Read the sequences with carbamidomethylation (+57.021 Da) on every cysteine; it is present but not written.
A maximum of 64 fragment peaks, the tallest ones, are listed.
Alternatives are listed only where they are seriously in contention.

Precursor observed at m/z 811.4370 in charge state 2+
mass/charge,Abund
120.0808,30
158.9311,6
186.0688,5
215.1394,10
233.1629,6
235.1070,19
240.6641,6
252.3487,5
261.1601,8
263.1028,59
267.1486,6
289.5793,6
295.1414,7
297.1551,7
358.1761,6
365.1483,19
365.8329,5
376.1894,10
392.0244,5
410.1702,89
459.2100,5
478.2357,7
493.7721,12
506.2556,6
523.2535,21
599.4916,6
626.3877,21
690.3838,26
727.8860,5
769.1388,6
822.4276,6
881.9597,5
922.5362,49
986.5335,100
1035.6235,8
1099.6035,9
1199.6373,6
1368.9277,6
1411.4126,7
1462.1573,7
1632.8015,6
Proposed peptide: DFFLLPAQPM[Oxidation]ISVK - very likely, 90%
Monoisotopic mass: 1620.8586 Da | Precursor error: +0.6 ppm | Explained intensity: 76% | Bond coverage: 5 of 13 | From protein: Kynurenine 3-monooxygenase (Kmo, Q91WN4) | Position in protein: 276-289 | Measured neutral mass: 1620.859 Da
What each peak is:
immonium F	120.0808
int. FL-CO	233.1629
a_2	235.1070
int. FL	261.1601
b_2	263.1028
int. FF-CO	267.1486
int. FF	295.1414
int. PAQ	297.1551
int. PM[Oxidation]I	358.1761
b_3	410.1702
y_9 2+	493.7721
b_4	523.2535
y_6-CH4SO	626.3877
y_6	690.3838
y_9-CH4SO	922.5362
y_9	986.5335
y_10-CH4SO	1035.6235
y_10	1099.6035

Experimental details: Organism of origin: Mus musculus. Digest: trypsin. The data come from Orbitrap Fusion.